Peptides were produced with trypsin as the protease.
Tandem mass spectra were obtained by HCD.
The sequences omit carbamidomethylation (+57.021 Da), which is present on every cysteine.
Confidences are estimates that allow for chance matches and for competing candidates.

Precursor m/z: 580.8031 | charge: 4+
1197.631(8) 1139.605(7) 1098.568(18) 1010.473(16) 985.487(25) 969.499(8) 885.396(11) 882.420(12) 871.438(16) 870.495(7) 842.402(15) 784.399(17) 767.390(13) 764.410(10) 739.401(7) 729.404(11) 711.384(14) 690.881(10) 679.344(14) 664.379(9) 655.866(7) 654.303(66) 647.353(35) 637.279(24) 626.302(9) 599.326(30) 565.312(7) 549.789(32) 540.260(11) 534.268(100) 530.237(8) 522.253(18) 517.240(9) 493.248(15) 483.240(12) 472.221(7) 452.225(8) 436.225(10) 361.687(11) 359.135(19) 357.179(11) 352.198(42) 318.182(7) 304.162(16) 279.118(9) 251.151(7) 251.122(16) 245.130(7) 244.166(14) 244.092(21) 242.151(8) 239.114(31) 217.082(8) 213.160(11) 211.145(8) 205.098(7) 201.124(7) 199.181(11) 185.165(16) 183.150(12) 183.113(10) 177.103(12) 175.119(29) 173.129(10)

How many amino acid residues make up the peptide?
Peptide length = 20 residues.

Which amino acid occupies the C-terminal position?
Arginine, symbol R.

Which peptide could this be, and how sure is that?
THLMGNIDQLVLNSHLPFDR
Certainty: confident

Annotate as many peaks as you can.
y1: 175.119
int LP-CO: 183.150
int LV-CO: 185.165
int LP: 211.145
int LV: 213.160
b2: 239.114
int QL: 242.151
int DQ: 244.092
int LM: 245.130
int HL: 251.151
b3: 352.198
int IDQ: 357.179
y7++: 436.225
int LNSH: 452.225
b4: 483.240
y8++: 493.248
y4-NH3: 517.240
b5-H2O: 522.253
y4: 534.268
b5: 540.260
y9++: 549.789
y10++: 599.326
b6-NH3: 637.279
y5: 647.353
b6: 654.303
y11++: 655.866
y12-NH3++: 711.384
b7: 767.390
y7: 871.438
b8: 882.420
y8: 985.487
b9: 1010.473
y9: 1098.568
y10: 1197.631

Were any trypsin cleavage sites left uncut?
No missed cleavages.

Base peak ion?
The peak at m/z 534.268 is y4: the last 4 residues (PFDR), charge 1+.

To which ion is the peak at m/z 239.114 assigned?
At m/z 239.114 the ion is b2, which denotes the first 2 residues (TH), charge 1+.